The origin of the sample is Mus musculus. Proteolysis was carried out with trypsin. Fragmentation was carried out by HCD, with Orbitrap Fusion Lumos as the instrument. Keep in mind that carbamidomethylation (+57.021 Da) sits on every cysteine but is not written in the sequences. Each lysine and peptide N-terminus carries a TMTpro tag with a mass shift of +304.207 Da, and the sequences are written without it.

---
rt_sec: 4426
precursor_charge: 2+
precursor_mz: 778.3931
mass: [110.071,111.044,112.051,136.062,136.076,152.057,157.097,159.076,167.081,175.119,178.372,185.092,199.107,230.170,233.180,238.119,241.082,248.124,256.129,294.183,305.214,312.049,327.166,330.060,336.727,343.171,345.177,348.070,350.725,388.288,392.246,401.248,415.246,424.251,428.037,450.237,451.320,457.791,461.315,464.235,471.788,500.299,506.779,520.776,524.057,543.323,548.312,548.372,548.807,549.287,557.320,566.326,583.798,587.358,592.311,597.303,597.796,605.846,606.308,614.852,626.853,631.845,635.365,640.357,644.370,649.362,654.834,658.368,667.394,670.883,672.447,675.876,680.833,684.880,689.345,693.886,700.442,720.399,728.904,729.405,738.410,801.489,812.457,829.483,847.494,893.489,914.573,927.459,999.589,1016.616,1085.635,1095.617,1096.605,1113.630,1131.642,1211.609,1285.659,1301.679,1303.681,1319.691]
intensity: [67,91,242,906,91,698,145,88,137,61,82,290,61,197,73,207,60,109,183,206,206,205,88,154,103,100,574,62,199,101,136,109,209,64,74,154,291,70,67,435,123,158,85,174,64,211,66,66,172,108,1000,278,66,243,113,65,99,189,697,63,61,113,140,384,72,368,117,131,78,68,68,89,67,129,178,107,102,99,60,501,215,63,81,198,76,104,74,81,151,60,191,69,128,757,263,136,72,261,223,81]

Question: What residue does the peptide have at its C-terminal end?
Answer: Alanine, written A.

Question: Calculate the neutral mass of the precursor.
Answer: The m/z less the proton mass (1.00728), all multiplied by 2, is 1554.772 Da.

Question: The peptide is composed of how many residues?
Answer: The peptide has 12 residues.

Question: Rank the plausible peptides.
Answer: RGS[+79.9663]LELGNPSAA
Probability: 99%
Runners-up: none in contention

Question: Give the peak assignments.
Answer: 248.124 = y3+ | 345.177 = y4+ | 461.315 = b1+ | 927.459 = b5+ | 520.776 = b6++ | 549.287 = b7++ | 1211.609 = b8+ | 606.308 = b8++ | 654.834 = b9++ | 327.166 = y4-H2O+ | 587.358 = b3-H3PO4+ | 700.442 = b4-H3PO4+ | 829.483 = b5-H3PO4+ | 471.788 = b6-H3PO4++ | 999.589 = b7-H3PO4+ | 500.299 = b7-H3PO4++ | 1113.630 = b8-H3PO4+ | 557.320 = b8-H3PO4++ | 597.303 = b8-H2O++ | 597.796 = b8-NH3++ | 605.846 = b9-H3PO4++ | 649.362 = b10-H3PO4++ | 689.345 = b10-H2O++ | 684.880 = b11-H3PO4++ | 729.405 = parent-H3PO4++ | 238.119 = int. PSA-H2O | 256.129 = int. PSA | 305.214 = whole tag

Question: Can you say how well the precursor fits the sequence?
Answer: Using the theoretical m/z of 778.3937, one obtains an error of -0.7 ppm.